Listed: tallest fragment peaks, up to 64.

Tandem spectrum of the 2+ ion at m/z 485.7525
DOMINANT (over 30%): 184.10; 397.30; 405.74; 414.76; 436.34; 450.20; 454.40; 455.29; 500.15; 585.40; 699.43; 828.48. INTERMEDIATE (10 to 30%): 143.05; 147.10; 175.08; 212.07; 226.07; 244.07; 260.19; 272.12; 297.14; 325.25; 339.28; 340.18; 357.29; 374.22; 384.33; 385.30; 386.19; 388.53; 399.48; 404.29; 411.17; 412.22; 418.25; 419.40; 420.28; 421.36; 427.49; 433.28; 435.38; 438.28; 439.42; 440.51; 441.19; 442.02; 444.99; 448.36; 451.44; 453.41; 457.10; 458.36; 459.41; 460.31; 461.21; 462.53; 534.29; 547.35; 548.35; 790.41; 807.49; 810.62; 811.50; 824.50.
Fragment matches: 147.10 -> y1, 260.19 -> y2, 374.22 -> y3, 585.40 -> y5, 699.43 -> y6, 828.48 -> y7, 414.76 -> y7++, 450.20 -> y8++, 143.05 -> b2, 272.12 -> b3, 386.19 -> b4, 500.15 -> b5, 824.50 -> b8, 357.29 -> y3-NH3
Peptide: AAENNPNIK
How sure: 0.99
Modifications: none | Molecular formula: C40H67N13O15 | Mass error: +2.6 ppm | Matched intensity: 33% | Bonds covered: 8 of 8 | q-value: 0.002 | Precursor neutral mass: 969.490 Da | Termini: one end was not made by the enzyme | Order not shown by the fragments: none

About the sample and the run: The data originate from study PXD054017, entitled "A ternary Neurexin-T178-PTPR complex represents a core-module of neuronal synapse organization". Organisms in this study: Mus musculus and Rattus norvegicus. Experimental condition: material: brain membrane fraction; treatment: affinity purification with anti-NRX1-3; method: Orbitrap Elite, CID top10. Proteolysis was carried out with trypsin. Spectra were acquired by CID fragmentation. MS2 resolution: low (0.5 m/z tolerance).